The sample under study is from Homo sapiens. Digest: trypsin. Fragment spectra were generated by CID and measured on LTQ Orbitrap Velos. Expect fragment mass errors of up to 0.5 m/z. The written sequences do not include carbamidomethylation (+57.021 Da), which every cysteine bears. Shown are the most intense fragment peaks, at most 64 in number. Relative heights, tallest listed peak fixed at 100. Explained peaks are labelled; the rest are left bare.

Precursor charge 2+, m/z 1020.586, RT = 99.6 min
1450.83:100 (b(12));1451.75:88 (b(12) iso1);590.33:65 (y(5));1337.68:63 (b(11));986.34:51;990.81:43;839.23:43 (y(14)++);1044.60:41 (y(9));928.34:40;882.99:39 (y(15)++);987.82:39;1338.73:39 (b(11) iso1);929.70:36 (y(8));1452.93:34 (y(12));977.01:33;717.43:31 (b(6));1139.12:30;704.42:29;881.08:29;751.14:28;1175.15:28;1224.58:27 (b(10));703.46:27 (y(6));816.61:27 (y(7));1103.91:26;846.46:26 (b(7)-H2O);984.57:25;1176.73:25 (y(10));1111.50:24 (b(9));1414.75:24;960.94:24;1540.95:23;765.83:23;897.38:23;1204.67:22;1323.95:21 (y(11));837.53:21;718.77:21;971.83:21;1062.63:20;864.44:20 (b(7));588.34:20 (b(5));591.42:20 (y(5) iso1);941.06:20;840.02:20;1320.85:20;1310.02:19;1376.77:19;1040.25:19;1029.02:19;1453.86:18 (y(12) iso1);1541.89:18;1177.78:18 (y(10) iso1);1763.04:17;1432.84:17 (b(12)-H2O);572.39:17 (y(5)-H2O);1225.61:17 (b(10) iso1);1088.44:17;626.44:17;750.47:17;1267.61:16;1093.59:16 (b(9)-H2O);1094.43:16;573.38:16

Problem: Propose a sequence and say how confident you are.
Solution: {"YLSHSEFK(+4.03)DLILPTIQK(+4.03)": "99%"}

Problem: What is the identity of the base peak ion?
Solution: Ion b(12) is the peak at m/z 1450.83: the first 12 residues (YLSHSEFKDLIL), charge 1+.